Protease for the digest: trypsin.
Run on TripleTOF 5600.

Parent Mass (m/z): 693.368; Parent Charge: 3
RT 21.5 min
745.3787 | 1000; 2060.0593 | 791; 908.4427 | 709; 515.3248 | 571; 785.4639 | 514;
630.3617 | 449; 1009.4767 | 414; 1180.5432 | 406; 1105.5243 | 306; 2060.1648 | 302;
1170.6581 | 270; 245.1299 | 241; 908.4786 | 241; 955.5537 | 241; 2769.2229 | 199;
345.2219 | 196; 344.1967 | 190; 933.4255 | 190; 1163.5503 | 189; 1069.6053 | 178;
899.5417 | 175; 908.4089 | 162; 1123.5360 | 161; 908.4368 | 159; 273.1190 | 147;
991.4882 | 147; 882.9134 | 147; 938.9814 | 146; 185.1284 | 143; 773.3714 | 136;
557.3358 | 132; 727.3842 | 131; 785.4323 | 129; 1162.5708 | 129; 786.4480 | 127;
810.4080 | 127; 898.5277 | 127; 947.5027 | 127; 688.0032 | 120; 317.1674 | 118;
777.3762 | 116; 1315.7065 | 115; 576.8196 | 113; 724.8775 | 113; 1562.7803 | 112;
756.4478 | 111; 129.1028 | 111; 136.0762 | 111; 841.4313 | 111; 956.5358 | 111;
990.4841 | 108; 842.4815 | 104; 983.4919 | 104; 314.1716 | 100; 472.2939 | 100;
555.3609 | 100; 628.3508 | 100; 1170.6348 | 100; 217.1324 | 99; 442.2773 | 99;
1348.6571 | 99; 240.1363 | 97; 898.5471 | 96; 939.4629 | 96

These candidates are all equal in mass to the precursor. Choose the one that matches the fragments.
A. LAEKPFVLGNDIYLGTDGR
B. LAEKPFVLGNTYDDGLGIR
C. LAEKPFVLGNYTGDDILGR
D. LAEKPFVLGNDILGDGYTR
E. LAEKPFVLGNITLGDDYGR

Answer: B

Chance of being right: 99%
Labelled peaks:
136.0762: imm. Y
185.1284: b2
217.1324: internal PF-CO
245.1299: internal PF
273.1190: internal GNT
314.1716: b3
344.1967: internal PFV
345.2219: y3
472.2939: internal KPFV
515.3248: y5
576.8196: b11-H2O^2
630.3617: y6
724.8775: b13^2
727.3842: y7-H2O
745.3787: y7
773.3714: b14-H2O^2
785.4639: b7
810.4080: y15-NH3^2
898.5471: b8
908.4427: y8
938.9814: y17-NH3^2
947.5027: y17^2
955.5537: b9
991.4882: y9-H2O
1009.4767: y9
1069.6053: b10
1105.5243: y10-H2O
1123.5360: y10
1162.5708: y11-H2O
1163.5503: y11-NH3
1170.6581: b11
1180.5432: y11
1315.7065: b12-H2O